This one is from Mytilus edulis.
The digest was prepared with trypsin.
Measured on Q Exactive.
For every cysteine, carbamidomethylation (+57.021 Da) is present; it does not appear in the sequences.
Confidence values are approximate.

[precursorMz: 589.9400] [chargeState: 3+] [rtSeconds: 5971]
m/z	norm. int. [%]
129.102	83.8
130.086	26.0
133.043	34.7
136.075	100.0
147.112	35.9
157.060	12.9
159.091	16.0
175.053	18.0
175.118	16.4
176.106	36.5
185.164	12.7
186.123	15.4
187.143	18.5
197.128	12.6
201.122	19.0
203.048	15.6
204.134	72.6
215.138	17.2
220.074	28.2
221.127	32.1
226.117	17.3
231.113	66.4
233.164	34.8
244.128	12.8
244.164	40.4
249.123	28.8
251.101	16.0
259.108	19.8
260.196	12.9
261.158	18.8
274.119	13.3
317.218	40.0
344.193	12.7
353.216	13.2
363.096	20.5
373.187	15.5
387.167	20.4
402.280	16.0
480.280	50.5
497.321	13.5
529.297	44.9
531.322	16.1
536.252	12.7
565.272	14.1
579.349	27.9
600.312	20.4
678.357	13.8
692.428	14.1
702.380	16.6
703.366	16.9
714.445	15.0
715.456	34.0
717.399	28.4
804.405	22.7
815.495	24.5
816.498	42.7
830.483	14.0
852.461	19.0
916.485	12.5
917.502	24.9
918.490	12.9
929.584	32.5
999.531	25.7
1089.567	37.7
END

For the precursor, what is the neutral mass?
The calculation (m/z − 1.00728) × 3 returns 1766.798 Da.

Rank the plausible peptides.
#1 CSDYDKFCLVYLGK | confident

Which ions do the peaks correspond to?
- y(1)+, 147.112
- y(2)+, 204.134
- y(3)+, 317.218
- y(4)+, 480.280
- y(5)+, 579.349
- y(6)+, 692.428
- y(7)+, 852.461
- y(8)+, 999.531
- y(11)++, 703.366
- b(3)+, 363.096
- y(1)-H2O+, 129.102
- y(1)-NH3+, 130.086
- y(2)-H2O+, 186.123
- a(1)+, 133.043
- a(2)+, 220.074
- int(CLV), 373.187
- int(CLVY), 536.252
- immonium Y, 136.075

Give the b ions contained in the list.
b3.

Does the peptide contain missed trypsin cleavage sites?
It contains 1, located after K6.

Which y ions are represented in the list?
y1, y2, y3, y4, y5, y6, y7, y8 and y11.

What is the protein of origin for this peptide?
Uncharacterized protein (MEDL_57897, A0A8S3UKT8), residues 95 to 108 (not unique: other genes encoding it, 1).